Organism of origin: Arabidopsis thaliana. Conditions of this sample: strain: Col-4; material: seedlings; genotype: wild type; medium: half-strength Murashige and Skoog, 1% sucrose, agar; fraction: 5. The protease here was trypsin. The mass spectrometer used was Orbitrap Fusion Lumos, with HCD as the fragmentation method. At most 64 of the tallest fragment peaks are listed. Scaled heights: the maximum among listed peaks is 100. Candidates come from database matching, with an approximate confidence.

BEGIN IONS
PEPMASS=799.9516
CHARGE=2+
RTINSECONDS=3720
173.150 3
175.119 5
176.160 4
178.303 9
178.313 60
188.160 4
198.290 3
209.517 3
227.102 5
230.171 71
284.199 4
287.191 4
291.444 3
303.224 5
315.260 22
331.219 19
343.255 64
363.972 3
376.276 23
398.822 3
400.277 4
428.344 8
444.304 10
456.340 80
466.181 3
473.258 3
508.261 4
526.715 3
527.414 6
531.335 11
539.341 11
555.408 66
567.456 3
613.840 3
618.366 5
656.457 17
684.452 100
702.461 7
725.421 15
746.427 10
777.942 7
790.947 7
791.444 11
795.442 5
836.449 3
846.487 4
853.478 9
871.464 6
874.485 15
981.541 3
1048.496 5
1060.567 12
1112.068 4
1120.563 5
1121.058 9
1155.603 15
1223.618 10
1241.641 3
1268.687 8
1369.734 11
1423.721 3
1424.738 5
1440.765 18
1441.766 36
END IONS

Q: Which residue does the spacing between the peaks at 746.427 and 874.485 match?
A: The gap comes to 128.058. The residue that fits is glutamine (Q), residue mass 128.059.

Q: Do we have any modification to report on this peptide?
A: Modified: yes (a TMT 6/10/11-plex tag on the N-terminus and a TMT 6/10/11-plex tag on K9).

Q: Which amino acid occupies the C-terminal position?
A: Lysine, written K.

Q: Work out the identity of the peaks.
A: {"y1": 376.276, "y2": 539.341, "y3": 725.421, "y4": 853.478, "y5": 981.541, "y7": 1155.603, "y8": 1268.687, "b1": 331.219, "b2": 444.304, "b3": 531.335, "b4": 618.366, "b5": 746.427, "b6": 874.485, "b7": 1060.567, "b8": 1223.618, "y4-NH3": 836.449, "a1": 303.224, "a6": 846.487, "precursor-H2O++": 790.947, "precursor-NH3++": 791.444, "tag ion": 230.171}

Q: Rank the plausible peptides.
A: [TMT6plex]-TISSQQWYK[TMT6plex] (near certain, 99%)

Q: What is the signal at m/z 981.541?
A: What appears at m/z 981.541 is y5, namely the last 5 residues (QQWYK), charge 1+.

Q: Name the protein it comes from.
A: Alpha-aminoadipic semialdehyde synthase (LKR/SDH, Q9SMZ4), residues 610 to 618 (shared; other genes: 3).

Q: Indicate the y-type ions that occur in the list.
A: y1, y2, y3, y4, y5, y7 and y8.